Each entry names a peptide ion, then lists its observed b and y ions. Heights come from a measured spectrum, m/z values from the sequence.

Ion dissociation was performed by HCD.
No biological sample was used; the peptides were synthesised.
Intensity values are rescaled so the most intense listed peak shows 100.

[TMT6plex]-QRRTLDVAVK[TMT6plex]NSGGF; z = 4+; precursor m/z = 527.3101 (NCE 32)
• 120.081 — 50 "imm. F";
• 166.086 — 62 "y1";
• 223.108 — 31 "y2";
• 333.868 — 19 "b6+++";
• 390.570 — 12 "b8+++";
• 423.593 — 6 "b9+++";
• 500.298 — 25 "b6++";
• 542.679 — 62 "b10+++";
• 580.693 — 44 "b11+++";
• 585.351 — 25 "b8++";
• 609.704 — 31 "b12+++";
• 628.711 — 69 "b13+++";
• 647.718 — 100 "b14+++"

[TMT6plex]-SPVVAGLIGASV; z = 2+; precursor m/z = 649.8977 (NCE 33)
• 118.086 — 3 "y1";
• 205.118 — 23 "y2";
• 276.155 — 3 "y3";
• 317.202 — 4 "b1";
• 333.177 — 3 "y4";
• 446.261 — 5 "y5";
• 513.323 — 7 "b3";
• 612.392 — 17 "b4";
• 683.429 — 15 "b5";
• 740.450 — 100 "b6";
• 853.534 — 89 "b7";
• 966.619 — 19 "b8";
• 1023.640 — 10 "b9";
• 1094.677 — 5 "b10"

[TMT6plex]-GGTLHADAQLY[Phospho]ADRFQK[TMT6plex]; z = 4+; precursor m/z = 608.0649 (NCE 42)
• 287.192 — 3 "b1";
• 326.205 — 4 "y3++";
• 344.213 — 5 "b2";
• 348.206 — 30 "b5++";
• 376.276 — 27 "y1";
• 383.724 — 6 "b6++";
• 404.256 — 17 "y4++";
• 441.238 — 40 "b7++";
• 445.261 — 63 "b3";
• 461.769 — 2 "y5++";
• 476.756 — 8 "b8++";
• 497.288 — 5 "y6++";
• 504.334 — 7 "y2";
• 540.785 — 7 "b9++";
• 558.345 — 100 "b4";
• 597.327 — 2 "b10++";
• 618.802 — 7 "y7++";
• 624.638 — 2 "y13+++";
• 651.403 — 9 "y3";
• 675.344 — 10 "y8++";
• 695.404 — 2 "b5";
• 774.892 — 15 "y10++";
• 807.504 — 1 "y4";
• 832.406 — 11 "y11++";
• 867.924 — 7 "y12++";
• 881.468 — 2 "b7";
• 993.568 — 1 "y6"